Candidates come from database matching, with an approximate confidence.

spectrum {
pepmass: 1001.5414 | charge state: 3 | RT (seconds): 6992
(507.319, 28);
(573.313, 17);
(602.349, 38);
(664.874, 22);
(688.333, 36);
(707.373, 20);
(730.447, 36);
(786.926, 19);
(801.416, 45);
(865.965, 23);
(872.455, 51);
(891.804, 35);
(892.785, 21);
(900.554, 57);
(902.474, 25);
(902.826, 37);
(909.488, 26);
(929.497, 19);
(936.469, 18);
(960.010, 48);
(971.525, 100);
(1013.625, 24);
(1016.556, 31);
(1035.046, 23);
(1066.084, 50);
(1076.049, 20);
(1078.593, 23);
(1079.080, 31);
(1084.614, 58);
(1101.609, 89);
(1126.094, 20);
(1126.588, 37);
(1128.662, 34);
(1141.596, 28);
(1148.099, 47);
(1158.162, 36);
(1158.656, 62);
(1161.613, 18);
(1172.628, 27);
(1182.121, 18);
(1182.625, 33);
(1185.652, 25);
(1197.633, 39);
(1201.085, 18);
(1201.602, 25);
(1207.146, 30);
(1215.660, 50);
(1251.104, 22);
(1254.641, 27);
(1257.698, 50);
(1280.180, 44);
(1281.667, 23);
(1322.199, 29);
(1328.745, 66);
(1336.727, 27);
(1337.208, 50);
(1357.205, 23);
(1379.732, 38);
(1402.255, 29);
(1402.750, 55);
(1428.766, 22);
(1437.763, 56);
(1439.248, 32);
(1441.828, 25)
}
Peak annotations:
507.319 → y9++
573.313 → b5
602.349 → y5
664.874 → y12++
688.333 → b6
707.373 → b14-NH3++
730.447 → y6
786.926 → y14++
801.416 → b7
865.965 → y16++
872.455 → b8
900.554 → y8
909.488 → y17++
960.010 → y18++
971.525 → b9
1013.625 → y9
1016.556 → y19++
1066.084 → y20++
1084.614 → b10
1101.609 → y21++
1128.662 → y10
1158.162 → y22++
1158.656 → y22++ isotope
1185.652 → b11
1207.146 → y23-NH3++
1215.660 → y23++
1257.698 → y11
1280.180 → y24++
1322.199 → b25++
1328.745 → y12
1336.727 → y25++
1402.255 → y26++
1402.750 → y26++ isotope
1428.766 → b27++
1437.763 → y27++
1441.828 → y13
Possible identities: {"KAMLEDIAVLTSGTMIAEDLGLKLENVK": "99%"}
Formula: C131H228N32O43S2; Theoretical neutral mass: 3001.6079 Da; Share of listed intensity explained: 65%; Bonds covered: 23 of 27; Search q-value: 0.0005

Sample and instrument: The sample: organism: acid mine drainage microbial community; material: biofilm; time: time point 0; setting: laboratory bioreactor, 40 °C, aerobic. The digesting enzyme was trypsin. Mass spectrometer: LTQ Orbitrap Velos. Fragmentation method: CID.